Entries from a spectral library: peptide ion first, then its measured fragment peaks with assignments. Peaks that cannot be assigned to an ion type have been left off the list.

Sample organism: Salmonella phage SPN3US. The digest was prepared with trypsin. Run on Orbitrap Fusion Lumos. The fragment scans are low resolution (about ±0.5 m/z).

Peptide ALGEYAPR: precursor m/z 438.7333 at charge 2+
805.51: 30 <y(7)>, 693.39: 69 <y(6)+i>,
692.40: 999 <y(6)>, 635.39: 80 <y(5)>,
507.35: 22 <y(4)+i>, 506.38: 329 <y(4)>,
429.81: 28 <p-H2O²⁺>, 343.24: 106 <y(3)>,
326.20: 32 <y(3)-NH3>, 272.19: 79 <y(2)>,
255.13: 143 <y(2)-NH3>, 242.17: 52 <b(3)>,
185.21: 184 <b(2)>, 175.05: 38 <y(1)>,
157.13: 711 <a(2) or y(1)-H2O>, 136.12: 31 <immonium Y>
ID confidence: almost certain, 99%

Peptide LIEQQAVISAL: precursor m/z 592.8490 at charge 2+
782.49: 829 <b(7)>, 765.46: 135 <b(7)-NH3>,
683.39: 999 <b(6)>, 666.34: 199 <b(6)-NH3>,
612.34: 273 <b(5)>, 484.20: 121 <b(4)>,
403.25: 162 <y(4)>, 356.27: 141 <b(3)>,
290.20: 315 <y(3)>, 272.15: 130 <y(3)-H2O>,
227.18: 356 <b(2)>, 203.19: 805 <y(2)>,
199.20: 499 <a(2)>, 132.10: 815 <y(1)>
ID confidence: almost certain, 99%

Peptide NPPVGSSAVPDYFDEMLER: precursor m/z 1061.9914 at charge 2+
1314.40: 643 <y(10)>, 1102.32: 363 <y(8)>,
1005.45: 999 <y(18)²⁺>, 858.34: 473 <y(15)²⁺>,
809.30: 245 <b(9)>, 792.31: 209 <y(6)>,
710.17: 167 <b(8)>, 693.25: 197 <b(8)-NH3>,
677.23: 633 <y(5)>, 552.29: 158 <b(6)>,
548.27: 294 <y(4)>, 535.23: 184 <b(6)-NH3>,
448.13: 169 <b(5)-NH3>, 408.21: 196 <b(4)>,
309.16: 403 <b(3)>, 304.11: 178 <y(2)>,
292.09: 408 <b(3)-NH3>, 291.14: 254 <b(3)-H2O>,
212.20: 418 <b(2)>, 184.12: 746 <a(2)>,
175.08: 833 <y(1)>
ID confidence: almost certain, 99%